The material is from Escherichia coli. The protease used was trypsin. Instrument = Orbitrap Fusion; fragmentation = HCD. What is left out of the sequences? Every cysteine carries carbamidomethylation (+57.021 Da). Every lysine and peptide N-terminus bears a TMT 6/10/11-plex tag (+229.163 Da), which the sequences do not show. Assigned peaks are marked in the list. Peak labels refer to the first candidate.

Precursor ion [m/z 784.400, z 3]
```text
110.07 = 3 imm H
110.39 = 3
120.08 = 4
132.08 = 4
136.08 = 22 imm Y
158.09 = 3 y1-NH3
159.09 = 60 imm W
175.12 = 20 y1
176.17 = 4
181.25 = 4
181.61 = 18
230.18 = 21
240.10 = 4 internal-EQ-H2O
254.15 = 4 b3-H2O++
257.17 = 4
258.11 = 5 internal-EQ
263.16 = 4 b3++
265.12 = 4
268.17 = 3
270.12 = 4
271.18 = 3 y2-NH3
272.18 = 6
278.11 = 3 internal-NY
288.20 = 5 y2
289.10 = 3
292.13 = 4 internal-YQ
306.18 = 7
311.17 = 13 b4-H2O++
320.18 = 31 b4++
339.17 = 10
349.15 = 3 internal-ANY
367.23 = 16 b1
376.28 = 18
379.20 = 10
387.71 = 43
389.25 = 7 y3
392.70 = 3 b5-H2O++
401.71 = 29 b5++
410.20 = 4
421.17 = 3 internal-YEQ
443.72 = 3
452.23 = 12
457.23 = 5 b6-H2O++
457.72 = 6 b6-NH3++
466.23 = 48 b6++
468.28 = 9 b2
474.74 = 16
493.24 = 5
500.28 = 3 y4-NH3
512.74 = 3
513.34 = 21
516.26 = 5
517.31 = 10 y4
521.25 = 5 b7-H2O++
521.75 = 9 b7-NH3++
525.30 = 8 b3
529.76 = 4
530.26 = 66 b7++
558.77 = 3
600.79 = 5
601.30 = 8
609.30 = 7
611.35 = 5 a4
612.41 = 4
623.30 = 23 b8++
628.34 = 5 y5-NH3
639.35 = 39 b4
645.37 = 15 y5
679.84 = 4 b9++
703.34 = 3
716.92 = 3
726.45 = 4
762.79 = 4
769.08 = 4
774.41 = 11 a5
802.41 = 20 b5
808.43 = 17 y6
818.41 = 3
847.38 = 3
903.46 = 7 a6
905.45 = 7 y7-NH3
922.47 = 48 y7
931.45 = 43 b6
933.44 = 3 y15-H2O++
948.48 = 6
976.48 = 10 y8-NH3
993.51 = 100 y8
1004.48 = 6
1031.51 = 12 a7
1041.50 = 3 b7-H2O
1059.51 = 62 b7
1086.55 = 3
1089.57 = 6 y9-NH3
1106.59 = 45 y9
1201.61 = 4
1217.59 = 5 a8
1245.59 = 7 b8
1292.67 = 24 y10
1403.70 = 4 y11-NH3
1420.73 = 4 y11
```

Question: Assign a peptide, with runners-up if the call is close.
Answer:
1. HTGNYEQWIANYQQTLR 0.99

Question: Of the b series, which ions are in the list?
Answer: b1, b2, b3, b4, b5, b6, b7, b8 and b9.

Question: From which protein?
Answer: Mannonate dehydratase (uxuA, Q8XEG9), residues 74 to 90.

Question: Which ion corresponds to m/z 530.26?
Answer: The m/z 530.26 peak is b7++, meaning the first 7 residues (HTGNYEQ), charge 2+.

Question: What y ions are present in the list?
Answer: y1, y2, y3, y4, y5, y6, y7, y8, y9, y10 and y11.